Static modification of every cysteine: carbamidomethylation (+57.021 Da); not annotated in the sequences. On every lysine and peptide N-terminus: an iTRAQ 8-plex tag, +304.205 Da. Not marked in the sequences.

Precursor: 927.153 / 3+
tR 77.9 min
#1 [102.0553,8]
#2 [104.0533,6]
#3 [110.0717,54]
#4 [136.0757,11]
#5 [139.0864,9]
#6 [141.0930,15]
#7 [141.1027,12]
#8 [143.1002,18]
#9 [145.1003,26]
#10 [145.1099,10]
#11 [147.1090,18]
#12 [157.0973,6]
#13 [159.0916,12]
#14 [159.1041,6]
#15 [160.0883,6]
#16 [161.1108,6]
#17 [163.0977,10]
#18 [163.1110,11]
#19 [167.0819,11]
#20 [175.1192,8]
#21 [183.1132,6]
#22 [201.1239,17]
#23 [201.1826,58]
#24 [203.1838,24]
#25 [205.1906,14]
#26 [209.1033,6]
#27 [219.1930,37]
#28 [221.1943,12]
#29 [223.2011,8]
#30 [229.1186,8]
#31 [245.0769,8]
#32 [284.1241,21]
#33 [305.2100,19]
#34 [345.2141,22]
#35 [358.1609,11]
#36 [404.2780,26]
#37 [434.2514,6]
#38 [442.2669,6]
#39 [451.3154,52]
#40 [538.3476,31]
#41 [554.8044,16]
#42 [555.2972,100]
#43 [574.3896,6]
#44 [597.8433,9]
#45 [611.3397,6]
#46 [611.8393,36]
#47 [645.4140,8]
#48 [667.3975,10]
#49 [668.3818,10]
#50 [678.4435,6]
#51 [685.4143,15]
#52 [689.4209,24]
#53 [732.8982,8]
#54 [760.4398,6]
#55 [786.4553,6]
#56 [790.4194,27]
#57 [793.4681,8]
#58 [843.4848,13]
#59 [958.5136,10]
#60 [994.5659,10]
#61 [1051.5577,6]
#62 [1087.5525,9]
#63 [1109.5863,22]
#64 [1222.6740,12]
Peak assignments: 451.3154 = y1; 538.3476 = y2; 685.4143 = y3; 786.4553 = y4; 843.4848 = y5; 958.5136 = y6; 1087.5525 = y7; 574.3896 = b2; 689.4209 = b3; 345.2141 = b3^2+; 994.5659 = b6; 1109.5863 = b7; 555.2972 = b7^2+; 1222.6740 = b8; 611.8393 = b8^2+; 668.3818 = b9^2+; 732.8982 = b10^2+; 790.4194 = b11^2+; 667.3975 = y3-18; 201.1239 = int LD-28; 229.1186 = int LD; 245.0769 = int ED; 358.1609 = int IED; 102.0553 = immonium E; 305.2100 = intact tag
Top hit: RLDFTGN[Deamidated]LIEDIEDGTFSK
Reliability: 98%
Modified residues: deamidation on N7
Calculated monoisotopic mass: 2778.4537 Da
Intensity explained: 48%
Observed mass: 2778.437 Da

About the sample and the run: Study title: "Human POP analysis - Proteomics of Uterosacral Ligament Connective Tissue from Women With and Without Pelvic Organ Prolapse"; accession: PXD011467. The sample analysed here came from Homo sapiens. Protease: trypsin. The peptides were measured on Q Exactive.